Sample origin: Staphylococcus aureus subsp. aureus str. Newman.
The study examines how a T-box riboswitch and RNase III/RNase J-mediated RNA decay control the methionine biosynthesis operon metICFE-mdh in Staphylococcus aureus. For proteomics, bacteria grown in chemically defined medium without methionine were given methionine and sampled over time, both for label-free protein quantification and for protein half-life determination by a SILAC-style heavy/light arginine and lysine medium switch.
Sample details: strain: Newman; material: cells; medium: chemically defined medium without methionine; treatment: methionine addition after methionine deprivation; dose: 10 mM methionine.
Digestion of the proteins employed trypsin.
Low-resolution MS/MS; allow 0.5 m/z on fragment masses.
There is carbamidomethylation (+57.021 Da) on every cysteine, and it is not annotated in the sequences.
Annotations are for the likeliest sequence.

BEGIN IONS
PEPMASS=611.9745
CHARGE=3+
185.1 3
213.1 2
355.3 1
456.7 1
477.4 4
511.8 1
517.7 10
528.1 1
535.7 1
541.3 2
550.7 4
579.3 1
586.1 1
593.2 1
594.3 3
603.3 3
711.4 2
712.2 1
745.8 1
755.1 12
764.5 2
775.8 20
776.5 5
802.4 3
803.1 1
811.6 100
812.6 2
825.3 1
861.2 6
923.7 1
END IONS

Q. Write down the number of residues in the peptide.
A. The peptide is 16 residues long.

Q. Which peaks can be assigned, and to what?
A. [(764.5, "y6"), (755.1, "y13++"), (811.6, "y14++"), (861.2, "y15++"), (213.1, "b2"), (802.4, "y14-H2O++"), (185.1, "a2")]

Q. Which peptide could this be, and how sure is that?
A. IVISDK(+8)GDSFDYETTK(+8) - 99%